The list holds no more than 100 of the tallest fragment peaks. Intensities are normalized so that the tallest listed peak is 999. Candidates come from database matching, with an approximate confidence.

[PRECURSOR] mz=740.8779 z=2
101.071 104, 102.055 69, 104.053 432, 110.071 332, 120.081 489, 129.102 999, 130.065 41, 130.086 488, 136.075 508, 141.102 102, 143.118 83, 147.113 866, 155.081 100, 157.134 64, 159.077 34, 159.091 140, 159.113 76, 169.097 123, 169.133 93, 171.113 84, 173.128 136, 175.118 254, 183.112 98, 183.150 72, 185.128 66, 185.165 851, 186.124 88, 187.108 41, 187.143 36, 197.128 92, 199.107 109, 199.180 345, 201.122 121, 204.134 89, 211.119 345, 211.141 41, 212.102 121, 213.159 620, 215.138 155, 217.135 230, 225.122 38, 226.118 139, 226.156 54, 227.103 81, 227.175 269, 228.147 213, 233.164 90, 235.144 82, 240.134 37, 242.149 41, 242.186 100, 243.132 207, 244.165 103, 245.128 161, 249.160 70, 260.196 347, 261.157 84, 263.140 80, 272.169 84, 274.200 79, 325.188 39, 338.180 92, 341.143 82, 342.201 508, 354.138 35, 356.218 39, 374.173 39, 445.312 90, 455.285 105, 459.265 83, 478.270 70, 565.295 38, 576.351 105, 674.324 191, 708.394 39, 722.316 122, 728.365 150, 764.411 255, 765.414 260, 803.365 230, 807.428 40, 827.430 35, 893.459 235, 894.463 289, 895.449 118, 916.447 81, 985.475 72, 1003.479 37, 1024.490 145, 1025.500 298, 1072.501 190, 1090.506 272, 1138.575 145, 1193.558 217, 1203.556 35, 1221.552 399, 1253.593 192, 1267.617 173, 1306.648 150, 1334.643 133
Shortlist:
- ARPFSDELSSMIK [99%]
Theoretical neutral mass: 1479.7392 Da; Mass error: +1.4 ppm; Share of listed intensity explained: 39%; Bond coverage: 8 of 12; Order not fixed by the main ion series: A1-R2, P3-D6
Assigned peaks: y1 at 147.113 | y2 at 260.196 | y4 at 478.270 | y5 at 565.295 | y7 at 807.428 | y11 at 1253.593 | b2 at 228.147 | b6 at 674.324 | b7 at 803.365 | b8 at 916.447 | b9 at 1003.479 | b10 at 1090.506 | b11 at 1221.552 | b12 at 1334.643 | y1-H2O at 129.102 | y1-NH3 at 130.086 | y2-H2O at 242.186 | b2-NH3 at 211.119 | b9-H2O at 985.475 | b10-H2O at 1072.501 | b11-H2O at 1203.556 | a11 at 1193.558 | a12 at 1306.648 | E immonium at 102.055 | M immonium at 104.053 | F immonium at 120.081

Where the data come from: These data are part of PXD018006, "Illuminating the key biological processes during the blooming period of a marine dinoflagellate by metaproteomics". The sample comes from Prorocentrum donghaiense. Digestion was done with trypsin. Acquisition details: instrument Q Exactive HF, fragmentation HCD.